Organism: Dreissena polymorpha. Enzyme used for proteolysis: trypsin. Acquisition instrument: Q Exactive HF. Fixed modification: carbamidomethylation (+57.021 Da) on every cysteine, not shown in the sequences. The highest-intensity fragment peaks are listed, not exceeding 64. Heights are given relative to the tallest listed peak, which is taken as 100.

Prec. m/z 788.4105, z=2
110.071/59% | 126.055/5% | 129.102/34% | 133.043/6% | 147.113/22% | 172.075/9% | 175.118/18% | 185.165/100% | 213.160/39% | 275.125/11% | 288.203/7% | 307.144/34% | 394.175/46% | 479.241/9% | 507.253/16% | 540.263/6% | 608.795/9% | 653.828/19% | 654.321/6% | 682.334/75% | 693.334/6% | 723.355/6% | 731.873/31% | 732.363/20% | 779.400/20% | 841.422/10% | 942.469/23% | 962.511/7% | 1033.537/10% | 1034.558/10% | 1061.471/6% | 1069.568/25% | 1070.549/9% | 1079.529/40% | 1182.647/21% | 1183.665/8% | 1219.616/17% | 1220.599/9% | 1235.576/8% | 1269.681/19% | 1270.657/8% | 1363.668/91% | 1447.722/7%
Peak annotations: {"147.113": "y1", "307.144": "y2", "394.175": "y3", "507.253": "y4", "693.334": "y6", "962.511": "y8", "1033.537": "y9", "1219.616": "y11", "653.828": "y12++", "1363.668": "y13", "682.334": "y13++", "731.873": "y14++", "213.160": "b2", "1069.568": "b11", "1182.647": "b12", "1269.681": "b13", "129.102": "y1-H2O", "723.355": "y14-NH3++", "185.165": "a2", "779.400": "precursor-H2O++", "133.043": "imm(C(cam))"}
Interpretation: LVGSGEAIRGEISCK
Confidence: 0.99
Mods: only the fixed ones
Formula: C65H114N20O23S
Calculated mass: 1574.8086 Da
Mass error: -1.4 ppm
Bond coverage: 11 of 14
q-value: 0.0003
Taxon: Dreissena polymorpha
Precursor neutral mass: 1574.806 Da
Order taken from the database: G5-E6, I8-R9, G10-E11